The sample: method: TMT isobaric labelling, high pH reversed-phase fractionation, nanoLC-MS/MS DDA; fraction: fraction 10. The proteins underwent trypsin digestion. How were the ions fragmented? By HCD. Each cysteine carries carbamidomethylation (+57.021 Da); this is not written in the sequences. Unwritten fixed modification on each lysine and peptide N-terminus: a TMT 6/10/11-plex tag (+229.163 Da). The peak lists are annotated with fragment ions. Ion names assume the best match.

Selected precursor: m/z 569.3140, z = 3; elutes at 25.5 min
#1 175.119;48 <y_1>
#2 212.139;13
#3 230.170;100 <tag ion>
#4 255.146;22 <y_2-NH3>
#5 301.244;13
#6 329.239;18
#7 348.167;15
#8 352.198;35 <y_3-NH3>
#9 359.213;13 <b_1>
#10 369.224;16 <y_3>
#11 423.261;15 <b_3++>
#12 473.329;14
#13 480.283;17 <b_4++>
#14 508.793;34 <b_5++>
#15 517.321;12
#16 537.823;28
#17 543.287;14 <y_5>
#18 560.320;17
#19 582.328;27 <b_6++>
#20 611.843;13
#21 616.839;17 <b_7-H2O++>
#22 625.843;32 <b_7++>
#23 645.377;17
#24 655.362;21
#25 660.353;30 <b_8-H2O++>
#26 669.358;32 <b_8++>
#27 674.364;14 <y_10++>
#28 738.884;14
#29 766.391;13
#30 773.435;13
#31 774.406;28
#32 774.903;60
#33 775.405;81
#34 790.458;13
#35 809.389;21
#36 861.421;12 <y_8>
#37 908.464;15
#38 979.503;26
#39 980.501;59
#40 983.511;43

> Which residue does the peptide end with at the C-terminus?
R (arginine).

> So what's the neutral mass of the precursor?
(m/z − 1.00728) × 3 = 1704.920 Da.

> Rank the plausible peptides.
1. EKENGFSSPPR, 99%

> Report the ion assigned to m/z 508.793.
Assignment for m/z 508.793: b_5++, i.e. the first 5 residues (EKENG), charge 2+.

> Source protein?
DNA topoisomerase 1 (Top1, Q04750, Mus musculus), residues 107 to 117.

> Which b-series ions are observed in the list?
b1, b3, b4, b5, b6, b7 and b8.

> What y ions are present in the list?
y1, y3, y5, y8 and y10.